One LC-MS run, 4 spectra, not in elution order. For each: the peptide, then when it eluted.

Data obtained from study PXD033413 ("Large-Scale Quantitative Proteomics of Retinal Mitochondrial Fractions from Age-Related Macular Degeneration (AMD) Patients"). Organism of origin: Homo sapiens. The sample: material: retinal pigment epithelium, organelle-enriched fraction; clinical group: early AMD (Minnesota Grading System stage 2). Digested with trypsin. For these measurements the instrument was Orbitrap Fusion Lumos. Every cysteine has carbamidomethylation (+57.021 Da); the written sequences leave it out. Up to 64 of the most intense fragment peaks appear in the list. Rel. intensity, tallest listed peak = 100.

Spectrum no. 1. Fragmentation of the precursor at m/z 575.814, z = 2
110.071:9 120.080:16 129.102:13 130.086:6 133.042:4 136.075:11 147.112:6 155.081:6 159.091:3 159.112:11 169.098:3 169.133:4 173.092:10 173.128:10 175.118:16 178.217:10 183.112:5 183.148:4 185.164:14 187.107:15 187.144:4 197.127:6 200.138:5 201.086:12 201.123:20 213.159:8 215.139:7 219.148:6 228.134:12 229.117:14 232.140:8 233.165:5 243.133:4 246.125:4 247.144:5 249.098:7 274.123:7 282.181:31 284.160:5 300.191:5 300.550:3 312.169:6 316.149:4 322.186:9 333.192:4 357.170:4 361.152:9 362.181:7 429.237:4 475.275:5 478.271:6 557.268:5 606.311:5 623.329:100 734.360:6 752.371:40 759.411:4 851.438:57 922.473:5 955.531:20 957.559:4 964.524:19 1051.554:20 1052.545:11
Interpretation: VSIVEPGFFR (secure)
Matched peaks:
y1: 175.118
y2: 322.186
y5: 623.329
y5(2+): 312.169
y6: 752.371
y7: 851.438
y8: 964.524
y9: 1051.554
b2: 187.107
b3: 300.191
y6-18: 734.360
b2-18: 169.098
b3-18: 282.181
a2: 159.112
internal-PG: 155.081
internal-SI-28: 173.128
internal-SI-18: 183.112
internal-IV-28: 185.164
internal-SI: 201.123
internal-IV: 213.159
internal-VE: 229.117
internal-SIVE: 429.237
immonium F: 120.080
Elution time: 96.5 minutes

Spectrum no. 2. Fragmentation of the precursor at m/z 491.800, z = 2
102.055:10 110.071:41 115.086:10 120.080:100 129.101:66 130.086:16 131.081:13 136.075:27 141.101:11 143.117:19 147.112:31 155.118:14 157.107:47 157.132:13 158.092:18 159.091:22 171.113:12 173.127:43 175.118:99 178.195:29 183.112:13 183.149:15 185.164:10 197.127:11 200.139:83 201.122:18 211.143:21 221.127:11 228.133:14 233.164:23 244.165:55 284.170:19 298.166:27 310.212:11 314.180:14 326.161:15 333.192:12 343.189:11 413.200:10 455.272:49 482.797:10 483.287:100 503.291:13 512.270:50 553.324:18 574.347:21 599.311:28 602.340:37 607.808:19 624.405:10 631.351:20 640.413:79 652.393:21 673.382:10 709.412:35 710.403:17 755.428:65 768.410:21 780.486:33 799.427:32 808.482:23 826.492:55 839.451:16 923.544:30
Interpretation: RWPIVGVR (secure)
Matched peaks:
y1: 175.118
y6: 640.413
y7: 826.492
b2: 343.189
b4: 553.324
b5: 652.393
b6: 709.412
b7: 808.482
y1-18: 157.107
y1-17: 158.092
y3-17: 314.180
b2-17: 326.161
a7: 780.486
precursor-18(2+): 482.797
precursor-17(2+): 483.287
internal-PIV: 310.212
immonium W: 159.091
Elution time: 49.0 minutes

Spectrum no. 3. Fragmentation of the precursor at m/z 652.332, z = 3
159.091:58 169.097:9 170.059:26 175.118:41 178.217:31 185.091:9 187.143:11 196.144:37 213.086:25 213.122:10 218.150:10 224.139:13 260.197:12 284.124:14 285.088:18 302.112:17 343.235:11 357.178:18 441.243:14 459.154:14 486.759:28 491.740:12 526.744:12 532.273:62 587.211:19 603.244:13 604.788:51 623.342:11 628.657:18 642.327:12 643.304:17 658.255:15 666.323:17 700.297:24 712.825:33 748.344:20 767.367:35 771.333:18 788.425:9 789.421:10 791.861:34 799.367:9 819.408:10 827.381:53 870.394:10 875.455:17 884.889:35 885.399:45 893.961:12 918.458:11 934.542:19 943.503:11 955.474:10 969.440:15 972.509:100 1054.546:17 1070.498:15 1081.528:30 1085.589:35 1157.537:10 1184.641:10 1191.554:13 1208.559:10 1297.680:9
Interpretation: APDMDQLVLPSKQPSSNK (secure)
Matched peaks:
y5: 532.273
y7: 788.425
y8: 875.455
y9: 972.509
y9(2+): 486.759
y10: 1085.589
y16(2+): 893.961
y17(3+): 628.657
b2: 169.097
b3: 284.124
b6: 658.255
b7: 771.333
b8: 870.394
y6-18: 642.327
y6-17: 643.304
y9-17: 955.474
internal-DQL: 357.178
internal-PSKQ: 441.243
internal-PDMD: 459.154
internal-PDMDQ: 587.211
internal-PDMDQL: 700.297
Elution time: 55.0 minutes

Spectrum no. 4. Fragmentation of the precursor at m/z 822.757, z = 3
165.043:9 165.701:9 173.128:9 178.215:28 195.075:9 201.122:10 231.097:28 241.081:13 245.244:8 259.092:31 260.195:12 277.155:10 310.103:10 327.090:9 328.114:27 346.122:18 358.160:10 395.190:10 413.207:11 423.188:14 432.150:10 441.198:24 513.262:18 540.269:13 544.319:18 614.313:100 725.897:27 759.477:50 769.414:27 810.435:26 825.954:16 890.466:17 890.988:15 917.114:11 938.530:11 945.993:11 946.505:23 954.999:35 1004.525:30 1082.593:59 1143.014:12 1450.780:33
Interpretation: EESLVEELSPASEKKPVPPSEGK (secure)
Matched peaks:
y6: 614.313
y8: 810.435
y9: 938.530
y14: 1450.780
y14(2+): 725.897
y15(2+): 769.414
y16(2+): 825.954
y17(2+): 890.466
y18(2+): 954.999
y19(2+): 1004.525
b2: 259.092
b3: 346.122
y18-18(2+): 945.993
b2-18: 241.081
b3-18: 328.114
b4-18: 441.198
b5-18: 540.269
a2: 231.097
internal-SL-28: 173.128
internal-SL: 201.122
internal-VEE: 358.160
internal-PASEK: 513.262
Elution time: 56.2 minutes